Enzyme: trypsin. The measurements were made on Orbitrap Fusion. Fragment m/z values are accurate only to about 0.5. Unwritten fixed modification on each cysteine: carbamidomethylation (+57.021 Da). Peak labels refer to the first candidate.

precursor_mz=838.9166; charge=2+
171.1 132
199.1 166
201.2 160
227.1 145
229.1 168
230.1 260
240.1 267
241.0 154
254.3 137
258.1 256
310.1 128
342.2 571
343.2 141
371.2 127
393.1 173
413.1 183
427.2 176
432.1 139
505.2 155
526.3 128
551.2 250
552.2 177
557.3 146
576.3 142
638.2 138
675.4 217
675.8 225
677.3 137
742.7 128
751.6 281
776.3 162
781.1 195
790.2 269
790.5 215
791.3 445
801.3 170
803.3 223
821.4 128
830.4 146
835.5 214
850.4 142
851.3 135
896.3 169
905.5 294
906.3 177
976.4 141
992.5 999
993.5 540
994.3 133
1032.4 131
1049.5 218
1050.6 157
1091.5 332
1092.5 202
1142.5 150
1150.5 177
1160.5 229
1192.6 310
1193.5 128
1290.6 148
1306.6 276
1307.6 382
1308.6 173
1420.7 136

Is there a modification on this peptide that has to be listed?
No.

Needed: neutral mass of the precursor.
The m/z less the proton mass (1.00728), all multiplied by 2, is 1675.819 Da.

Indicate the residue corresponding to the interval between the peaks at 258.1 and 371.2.
The observed gap, 113.1, agrees with the residue mass of leucine or isoleucine (L/I), 113.1.

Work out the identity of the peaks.
393.1 (y3), 677.3 (y6), 790.5 (y7), 905.5 (y8), 992.5 (y9), 1091.5 (y10), 1192.6 (y11), 1306.6 (y12), 258.1 (b2), 371.2 (b3), 240.1 (b2-H2O), 230.1 (a2), 906.3 (y8 M+1), 993.5 (y9 M+1), 1092.5 (y10 M+1), 1193.5 (y11 M+1)

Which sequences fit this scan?
QEINTVSDLNGLSMR (99%)

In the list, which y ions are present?
y3, y6, y7, y8, y9, y10, y11 and y12.